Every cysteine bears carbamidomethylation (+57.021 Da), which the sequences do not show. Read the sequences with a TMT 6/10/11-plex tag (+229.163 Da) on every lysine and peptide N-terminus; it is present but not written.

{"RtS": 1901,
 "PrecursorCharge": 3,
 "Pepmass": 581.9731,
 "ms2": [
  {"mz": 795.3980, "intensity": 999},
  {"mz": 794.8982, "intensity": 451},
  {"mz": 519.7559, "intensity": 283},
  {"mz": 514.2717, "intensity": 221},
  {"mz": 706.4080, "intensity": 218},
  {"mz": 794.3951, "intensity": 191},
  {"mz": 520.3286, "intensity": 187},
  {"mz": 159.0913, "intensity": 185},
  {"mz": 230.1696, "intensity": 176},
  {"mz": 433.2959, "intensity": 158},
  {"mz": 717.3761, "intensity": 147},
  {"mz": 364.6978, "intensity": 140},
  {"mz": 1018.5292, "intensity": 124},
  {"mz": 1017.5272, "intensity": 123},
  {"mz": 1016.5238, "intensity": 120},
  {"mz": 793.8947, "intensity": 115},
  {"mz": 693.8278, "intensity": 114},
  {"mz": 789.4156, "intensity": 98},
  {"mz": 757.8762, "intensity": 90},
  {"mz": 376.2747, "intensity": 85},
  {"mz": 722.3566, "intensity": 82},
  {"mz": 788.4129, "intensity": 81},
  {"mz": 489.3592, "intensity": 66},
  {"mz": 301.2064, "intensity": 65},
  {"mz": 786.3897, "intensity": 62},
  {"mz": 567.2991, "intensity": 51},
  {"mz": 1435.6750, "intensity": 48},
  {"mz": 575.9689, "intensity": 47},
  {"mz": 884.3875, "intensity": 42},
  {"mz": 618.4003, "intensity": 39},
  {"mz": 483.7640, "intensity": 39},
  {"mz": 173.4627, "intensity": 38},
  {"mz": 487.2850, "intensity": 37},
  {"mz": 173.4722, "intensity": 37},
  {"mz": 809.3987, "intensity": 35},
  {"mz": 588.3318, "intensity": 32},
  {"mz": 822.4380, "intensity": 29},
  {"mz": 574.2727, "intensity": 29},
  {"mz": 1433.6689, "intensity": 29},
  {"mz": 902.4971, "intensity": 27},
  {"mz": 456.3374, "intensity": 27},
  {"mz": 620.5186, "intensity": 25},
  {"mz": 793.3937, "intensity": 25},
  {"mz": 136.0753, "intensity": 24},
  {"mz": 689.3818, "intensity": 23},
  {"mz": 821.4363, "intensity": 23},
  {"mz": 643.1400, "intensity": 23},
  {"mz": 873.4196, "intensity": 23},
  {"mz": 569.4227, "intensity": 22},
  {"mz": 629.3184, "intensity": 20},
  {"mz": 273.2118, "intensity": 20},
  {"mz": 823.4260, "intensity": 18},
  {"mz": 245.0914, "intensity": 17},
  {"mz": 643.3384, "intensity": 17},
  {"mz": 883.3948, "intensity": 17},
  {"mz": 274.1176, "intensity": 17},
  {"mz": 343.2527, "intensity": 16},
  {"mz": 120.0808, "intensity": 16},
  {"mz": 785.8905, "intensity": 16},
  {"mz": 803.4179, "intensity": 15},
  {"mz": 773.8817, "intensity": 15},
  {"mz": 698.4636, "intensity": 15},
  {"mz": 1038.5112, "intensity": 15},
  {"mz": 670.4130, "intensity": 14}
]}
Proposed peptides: {"AWTEALDWSGK + a sodium ion in place of a proton (+21.982 Da) (site open)": "90%"}
Species: Chaetomium thermophilum
Labelled peaks: 514.2717 y7²⁺; 706.4080 y4; 520.3286 y3; 159.0913 imm W; 230.1696 tag ion; 433.2959 y2; 717.3761 b4; 376.2747 y1; 722.3566 y10²⁺; 788.4129 b5; 301.2064 b1; 575.9689 precursor-H2O³⁺; 487.2850 b2; 588.3318 b3; 689.3818 y4-NH3; 629.3184 y9²⁺; 273.2118 a1; 1038.5112 b7

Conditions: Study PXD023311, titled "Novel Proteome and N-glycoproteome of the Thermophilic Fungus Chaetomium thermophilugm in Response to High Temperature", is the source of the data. Taxonomy: Thermochaetoides thermophila. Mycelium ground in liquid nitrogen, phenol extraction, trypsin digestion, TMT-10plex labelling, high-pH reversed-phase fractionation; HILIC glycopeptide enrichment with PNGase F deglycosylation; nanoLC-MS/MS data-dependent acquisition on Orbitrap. Sample conditions: strain: CGMCC 3.17990; material: mycelium; medium: CCM medium; time: 3 days growth; temperature: 30, 50 and 55 °C mixed in one TMT set; fraction: 7. Protein digestion was performed with trypsin. Instrument: Q Exactive Plus (fragmentation by HCD).